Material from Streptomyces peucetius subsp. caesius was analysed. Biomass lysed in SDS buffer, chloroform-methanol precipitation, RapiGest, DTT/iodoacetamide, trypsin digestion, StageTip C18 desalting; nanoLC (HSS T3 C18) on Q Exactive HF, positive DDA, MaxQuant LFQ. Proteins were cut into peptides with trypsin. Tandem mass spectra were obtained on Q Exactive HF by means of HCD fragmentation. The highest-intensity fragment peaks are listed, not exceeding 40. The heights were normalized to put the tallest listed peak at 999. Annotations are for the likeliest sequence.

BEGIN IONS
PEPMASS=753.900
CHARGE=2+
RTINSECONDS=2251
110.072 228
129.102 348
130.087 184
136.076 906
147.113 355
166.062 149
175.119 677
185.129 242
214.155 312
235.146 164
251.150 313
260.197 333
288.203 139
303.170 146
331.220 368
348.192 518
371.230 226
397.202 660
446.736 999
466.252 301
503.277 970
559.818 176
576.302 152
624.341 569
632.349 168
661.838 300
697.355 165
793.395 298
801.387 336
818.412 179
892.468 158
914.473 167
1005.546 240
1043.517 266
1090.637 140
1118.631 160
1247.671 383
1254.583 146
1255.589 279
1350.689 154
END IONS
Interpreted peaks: 136.076: Y immonium, 175.119: y1, 185.129: b2, 331.220: y2, 348.192: b3, 466.252: y8²⁺, 576.302: b5, 632.349: y5, 661.838: y11²⁺, 697.355: y12²⁺, 801.387: y7-NH3, 818.412: y7, 914.473: y8-NH3, 1043.517: y9-NH3
Rank 1: LAYVEIGEATERR (almost certain)
Mods: none
Formula: C65H107N19O22
Theoretical neutral mass: 1505.7838 Da
Intensity explained: 37%
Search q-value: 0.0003
Precursor neutral mass: 1505.785 Da
Stretches of unproven order: V4-E5, G7-E8, A9-E11
Likely co-fragmented peptide: RVVGEHDVLIEIK [z=2] - 147.113: y1, 260.197: y2, 793.395: b7, 892.468: b8, 1005.546: b9, 1118.631: b10, 1247.671: b11